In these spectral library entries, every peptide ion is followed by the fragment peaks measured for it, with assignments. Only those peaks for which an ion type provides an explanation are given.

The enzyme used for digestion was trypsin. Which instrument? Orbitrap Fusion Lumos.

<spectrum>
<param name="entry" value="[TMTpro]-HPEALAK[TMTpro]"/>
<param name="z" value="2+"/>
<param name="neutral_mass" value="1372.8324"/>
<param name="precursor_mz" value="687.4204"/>
<data>
  <peak mz="227.103" intensity="2" ann="int PE"/>
  <peak mz="298.139" intensity="4" ann="int PEA"/>
  <peak mz="305.214" intensity="15" ann="cleaved tag"/>
  <peak mz="370.208" intensity="1" ann="b4++"/>
  <peak mz="411.225" intensity="2" ann="int PEAL"/>
  <peak mz="414.278" intensity="45" ann="a1"/>
  <peak mz="442.273" intensity="94" ann="b1"/>
  <peak mz="451.319" intensity="21" ann="y1"/>
  <peak mz="466.791" intensity="1" ann="y6++"/>
  <peak mz="482.261" intensity="2" ann="int PEALA"/>
  <peak mz="522.356" intensity="19" ann="y2"/>
  <peak mz="539.328" intensity="2" ann="b2"/>
  <peak mz="635.440" intensity="11" ann="y3"/>
  <peak mz="640.374" intensity="2" ann="a3"/>
  <peak mz="668.368" intensity="9" ann="b3"/>
  <peak mz="706.478" intensity="15" ann="y4"/>
  <peak mz="711.409" intensity="2" ann="a4"/>
  <peak mz="739.405" intensity="11" ann="b4"/>
  <peak mz="824.492" intensity="2" ann="a5"/>
  <peak mz="835.519" intensity="4" ann="y5"/>
  <peak mz="852.489" intensity="10" ann="b5"/>
  <peak mz="895.528" intensity="1" ann="a6"/>
  <peak mz="914.570" intensity="3" ann="y6-H2O"/>
  <peak mz="923.526" intensity="8" ann="b6"/>
  <peak mz="932.572" intensity="100" ann="y6"/>
</data>
</spectrum>
ID confidence: 0.98

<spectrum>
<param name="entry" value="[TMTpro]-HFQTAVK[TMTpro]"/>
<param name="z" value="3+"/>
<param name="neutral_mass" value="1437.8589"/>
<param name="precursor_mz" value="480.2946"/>
<data>
  <peak mz="110.071" intensity="3" ann="Imm-H"/>
  <peak mz="120.081" intensity="35" ann="Imm-F"/>
  <peak mz="221.640" intensity="13" ann="b1++"/>
  <peak mz="276.134" intensity="4" ann="int FQ"/>
  <peak mz="295.174" intensity="10" ann="b2++"/>
  <peak mz="305.214" intensity="10" ann="cleaved tag"/>
  <peak mz="359.203" intensity="35" ann="b3++"/>
  <peak mz="400.722" intensity="51" ann="b4-H2O++"/>
  <peak mz="409.727" intensity="10" ann="b4++"/>
  <peak mz="414.278" intensity="27" ann="a1"/>
  <peak mz="436.240" intensity="6" ann="b5-H2O++"/>
  <peak mz="442.273" intensity="100" ann="b1"/>
  <peak mz="445.247" intensity="4" ann="b5++"/>
  <peak mz="451.320" intensity="64" ann="y1"/>
  <peak mz="550.388" intensity="39" ann="y2"/>
  <peak mz="561.346" intensity="10" ann="a2"/>
  <peak mz="589.341" intensity="34" ann="b2"/>
  <peak mz="621.425" intensity="22" ann="y3"/>
  <peak mz="704.462" intensity="2" ann="y4-H2O"/>
  <peak mz="717.397" intensity="5" ann="b3"/>
  <peak mz="722.472" intensity="20" ann="y4"/>
  <peak mz="818.451" intensity="2" ann="b4"/>
  <peak mz="833.505" intensity="4" ann="y5-NH3"/>
  <peak mz="850.531" intensity="1" ann="y5"/>
  <peak mz="889.482" intensity="2" ann="b5"/>
</data>
</spectrum>
ID confidence: 0.99